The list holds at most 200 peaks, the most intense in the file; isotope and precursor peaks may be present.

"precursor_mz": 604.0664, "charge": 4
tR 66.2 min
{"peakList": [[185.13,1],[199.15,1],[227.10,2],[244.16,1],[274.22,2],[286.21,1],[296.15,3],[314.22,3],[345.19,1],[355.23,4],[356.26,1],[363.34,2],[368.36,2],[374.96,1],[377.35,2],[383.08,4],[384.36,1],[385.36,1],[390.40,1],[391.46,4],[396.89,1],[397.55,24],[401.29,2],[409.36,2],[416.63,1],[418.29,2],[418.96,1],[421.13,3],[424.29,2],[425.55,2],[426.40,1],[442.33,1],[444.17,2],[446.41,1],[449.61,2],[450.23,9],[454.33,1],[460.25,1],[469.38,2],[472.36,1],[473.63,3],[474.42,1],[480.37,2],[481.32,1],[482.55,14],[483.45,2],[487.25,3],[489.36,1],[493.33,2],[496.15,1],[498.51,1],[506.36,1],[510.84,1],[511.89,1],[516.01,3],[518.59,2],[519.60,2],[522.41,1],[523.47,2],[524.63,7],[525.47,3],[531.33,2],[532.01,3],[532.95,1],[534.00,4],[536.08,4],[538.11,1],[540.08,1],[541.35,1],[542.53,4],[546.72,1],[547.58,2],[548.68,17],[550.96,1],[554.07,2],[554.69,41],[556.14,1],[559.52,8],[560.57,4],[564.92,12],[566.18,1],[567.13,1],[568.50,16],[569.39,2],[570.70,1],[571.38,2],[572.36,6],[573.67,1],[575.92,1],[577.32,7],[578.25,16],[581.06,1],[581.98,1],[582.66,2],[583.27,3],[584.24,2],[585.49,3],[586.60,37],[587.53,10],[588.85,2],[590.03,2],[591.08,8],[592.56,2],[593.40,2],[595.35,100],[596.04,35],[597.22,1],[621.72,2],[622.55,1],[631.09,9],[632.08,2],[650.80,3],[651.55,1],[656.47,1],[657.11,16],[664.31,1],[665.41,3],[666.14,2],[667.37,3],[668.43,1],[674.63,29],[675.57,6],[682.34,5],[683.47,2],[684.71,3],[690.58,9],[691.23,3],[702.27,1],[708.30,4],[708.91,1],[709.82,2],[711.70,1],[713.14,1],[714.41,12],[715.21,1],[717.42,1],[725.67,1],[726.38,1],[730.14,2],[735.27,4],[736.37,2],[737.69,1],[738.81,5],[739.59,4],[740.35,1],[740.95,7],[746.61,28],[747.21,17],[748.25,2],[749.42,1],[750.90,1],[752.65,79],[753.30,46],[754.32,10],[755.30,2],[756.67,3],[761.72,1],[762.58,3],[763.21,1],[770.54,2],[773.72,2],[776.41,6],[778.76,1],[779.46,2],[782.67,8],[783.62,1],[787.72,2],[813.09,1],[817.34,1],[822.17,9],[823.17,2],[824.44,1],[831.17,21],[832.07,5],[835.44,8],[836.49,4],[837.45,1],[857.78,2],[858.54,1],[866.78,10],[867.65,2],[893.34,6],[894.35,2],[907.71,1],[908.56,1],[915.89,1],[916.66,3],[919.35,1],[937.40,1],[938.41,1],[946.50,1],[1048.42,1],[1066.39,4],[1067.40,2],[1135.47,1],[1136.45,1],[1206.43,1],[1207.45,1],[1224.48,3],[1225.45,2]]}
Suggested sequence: SADATHVAPSESAPEKPAPKPTPK
Confidence: very high, 99%
PTMs: none
Elemental formula: C105H169N29O36
Calculated mass: 2412.2285 Da
Share of listed intensity explained: 53%
Ions assigned:
* 667.37 = y6+
* 835.44 = y8+
* 482.55 = y9++
* 595.35 = y11++
* 631.09 = y12++
* 674.63 = y13++
* 450.23 = y13+++
* 782.67 = y15++
* 831.17 = y16++
* 554.69 = y16+++
* 866.78 = y17++
* 578.25 = y17+++
* 657.11 = y19+++
* 714.41 = y21+++
* 752.65 = y22+++
* 583.27 = b6+
* 682.34 = b7+
* 753.30 = b8+
* 1066.39 = b11+
* 1224.48 = b13+
* 559.52 = b17+++
* 822.17 = y16-H2O++
* 746.61 = y22-H2O+++
* 568.50 = b12-H2O++
* 690.58 = y20+++ or b21+++
* 668.43 = y6+ iso1
* 683.47 = b7+ iso1
* 754.32 = b8+ iso1
* 836.49 = y8+ iso1
* 1067.40 = b11+ iso1
* 1225.45 = b13+ iso1

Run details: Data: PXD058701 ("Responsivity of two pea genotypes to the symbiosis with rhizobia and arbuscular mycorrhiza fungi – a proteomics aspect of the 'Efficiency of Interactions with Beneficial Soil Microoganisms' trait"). The sample originates from Lathyrus oleraceus. The sample: strain: k-3358 (low responsive); material: root; treatment: Rhizobium leguminosarum bv. viciae RCAM 1026 + arbuscular mycorrhizal fungi; time: 4 weeks growth; medium: non-sterile soil. Proteolytic enzyme: trypsin. Measured on LTQ Orbitrap (CID). Low-resolution MS/MS; allow 0.5 m/z on fragment masses.